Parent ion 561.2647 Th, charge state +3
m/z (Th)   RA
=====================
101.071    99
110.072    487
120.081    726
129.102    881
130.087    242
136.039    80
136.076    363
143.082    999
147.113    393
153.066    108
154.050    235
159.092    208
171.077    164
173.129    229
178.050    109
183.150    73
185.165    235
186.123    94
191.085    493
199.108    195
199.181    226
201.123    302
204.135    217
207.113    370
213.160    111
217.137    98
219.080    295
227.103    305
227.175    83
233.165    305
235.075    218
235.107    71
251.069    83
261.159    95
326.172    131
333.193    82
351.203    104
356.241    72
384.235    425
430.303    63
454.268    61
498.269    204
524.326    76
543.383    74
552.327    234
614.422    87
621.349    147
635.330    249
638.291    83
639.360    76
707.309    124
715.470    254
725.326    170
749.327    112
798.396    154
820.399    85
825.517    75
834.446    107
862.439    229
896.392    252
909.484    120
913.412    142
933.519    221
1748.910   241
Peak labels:
mz,ion
147.113,y1+
333.193,y2+
749.327,y5+
896.392,y6+
384.235,b3+
552.327,b5+
639.360,b6+
129.102,y1-H2O+
130.087,y1-NH3+
621.349,b6-H2O+
356.241,a3+
101.071,imm Q
120.081,imm F
159.092,imm W
Assignment: RQVPASM(ox)FDDWWK
Certainty: 0.99
PTMs: oxidation on M7; Theoretical neutral mass: 1680.7719 Da; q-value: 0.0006; Source protein: NH(3)-dependent NAD(+) synthetase (nadE, P08164); Residues: 260-272; Species: Bacillus subtilis; Order not shown by the fragments: R1-V3, P4-A5, D9-W11

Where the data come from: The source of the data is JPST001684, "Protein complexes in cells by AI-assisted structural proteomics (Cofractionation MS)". Derived from Bacillus subtilis subsp. subtilis str. 168. Sample details: strain: 168. Proteins were cut into peptides with trypsin. Spectrometer: Q Exactive.